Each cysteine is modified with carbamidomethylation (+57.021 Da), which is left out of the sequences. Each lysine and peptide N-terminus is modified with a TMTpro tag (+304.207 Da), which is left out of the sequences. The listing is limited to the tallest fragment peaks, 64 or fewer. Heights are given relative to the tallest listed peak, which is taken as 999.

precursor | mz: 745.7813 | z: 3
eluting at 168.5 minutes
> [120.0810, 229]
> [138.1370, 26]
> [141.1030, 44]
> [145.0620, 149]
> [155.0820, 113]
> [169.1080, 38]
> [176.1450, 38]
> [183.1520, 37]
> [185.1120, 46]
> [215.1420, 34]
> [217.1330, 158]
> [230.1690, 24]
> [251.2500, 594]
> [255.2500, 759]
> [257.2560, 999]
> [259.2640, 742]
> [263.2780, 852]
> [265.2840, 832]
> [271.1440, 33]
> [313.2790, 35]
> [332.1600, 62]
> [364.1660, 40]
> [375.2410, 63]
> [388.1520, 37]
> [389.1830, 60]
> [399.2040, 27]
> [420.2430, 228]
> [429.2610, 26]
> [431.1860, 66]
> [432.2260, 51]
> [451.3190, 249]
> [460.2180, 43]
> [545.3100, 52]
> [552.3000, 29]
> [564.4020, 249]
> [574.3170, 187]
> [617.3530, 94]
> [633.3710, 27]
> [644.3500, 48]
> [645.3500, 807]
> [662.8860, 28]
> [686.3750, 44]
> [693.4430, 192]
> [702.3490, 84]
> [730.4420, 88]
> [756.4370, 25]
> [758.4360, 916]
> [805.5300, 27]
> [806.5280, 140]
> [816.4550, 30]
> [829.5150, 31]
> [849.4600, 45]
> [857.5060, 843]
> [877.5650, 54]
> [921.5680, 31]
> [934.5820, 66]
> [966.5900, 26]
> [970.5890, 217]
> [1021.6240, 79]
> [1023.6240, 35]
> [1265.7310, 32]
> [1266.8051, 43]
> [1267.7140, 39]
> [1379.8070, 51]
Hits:
1) DPGALVIPFSGALELK	confident
PTMs: only the fixed ones
Molecular formula: C92[13C]14H173N19[15N]4O28
Precursor error: +2.2 ppm
Protein match: Obg-like ATPase 1 (Ola1, A0A8C2LGT8)
Position in protein: 255-270
Taxon: Cricetulus griseus
Specificity: one end was not made by the enzyme
Order not fixed by the main ion series: P2-G3, P8-F9
Fragment matches: 120.08 (immonium F), 145.06 (internal SG), 155.08 (internal PG), 332.16 (internal PFS), 389.18 (internal PFSG), 420.24 (b1), 451.32 (y1), 460.22 (internal PFSGA), 564.40 (y2), 574.32 (b3), 617.35 (a4), 633.37 (y9^2+), 645.35 (b4), 693.44 (y3), 730.44 (y11-18^2+), 758.44 (b5), 806.53 (y4), 857.51 (b6), 877.57 (y5), 934.58 (y6), 970.59 (b7), 1021.62 (y7), 1265.73 (y9)

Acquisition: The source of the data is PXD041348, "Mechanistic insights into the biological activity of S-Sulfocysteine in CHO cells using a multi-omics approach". The biological source of the sample is Cricetulus griseus. The sample: run type: fraction series; strain: CHO-K1 GS; material: cells; extract: tryptic peptides, high pH reversed-phase fraction; fraction: fraction 4. The proteins underwent trypsin digestion. The instrument in this experiment was timsTOF Pro.